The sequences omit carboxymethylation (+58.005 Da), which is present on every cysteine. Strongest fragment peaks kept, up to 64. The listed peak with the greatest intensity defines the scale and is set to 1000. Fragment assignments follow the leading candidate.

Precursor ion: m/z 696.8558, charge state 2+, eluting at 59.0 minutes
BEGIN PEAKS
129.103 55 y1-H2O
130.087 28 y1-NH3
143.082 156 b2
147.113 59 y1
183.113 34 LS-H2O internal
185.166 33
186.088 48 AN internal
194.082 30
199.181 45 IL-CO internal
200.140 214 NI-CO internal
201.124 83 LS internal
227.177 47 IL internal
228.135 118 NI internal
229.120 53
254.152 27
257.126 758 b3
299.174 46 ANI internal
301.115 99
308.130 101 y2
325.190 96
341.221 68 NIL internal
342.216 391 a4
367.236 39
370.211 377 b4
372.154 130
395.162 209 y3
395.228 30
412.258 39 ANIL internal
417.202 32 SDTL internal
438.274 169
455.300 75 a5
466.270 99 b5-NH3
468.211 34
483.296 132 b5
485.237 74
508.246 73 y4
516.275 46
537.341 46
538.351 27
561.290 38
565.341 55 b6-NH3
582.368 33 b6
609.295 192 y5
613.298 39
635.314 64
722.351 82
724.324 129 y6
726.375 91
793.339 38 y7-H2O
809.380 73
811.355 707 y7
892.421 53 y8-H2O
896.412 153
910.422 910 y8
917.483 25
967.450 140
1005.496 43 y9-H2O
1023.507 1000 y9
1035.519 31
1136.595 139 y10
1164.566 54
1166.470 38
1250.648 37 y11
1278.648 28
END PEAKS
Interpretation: AANILVSDTLSCK
Chance of being right: 99%
Also possible: n/a
Modifications: only the fixed ones; Calculated monoisotopic mass: 1391.6966 Da; Protein match: Proto-oncogene tyrosine-protein kinase LCK (Lck, P06240); Protein positions: 367-379; Organism: Mus musculus; Order not shown by the fragments: none

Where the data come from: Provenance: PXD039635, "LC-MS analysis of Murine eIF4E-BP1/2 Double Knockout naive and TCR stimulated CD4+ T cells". Organism of origin: Mus musculus. The sample: material: CD4+ T cells. Protease: trypsin. The spectra were recorded on Orbitrap Fusion.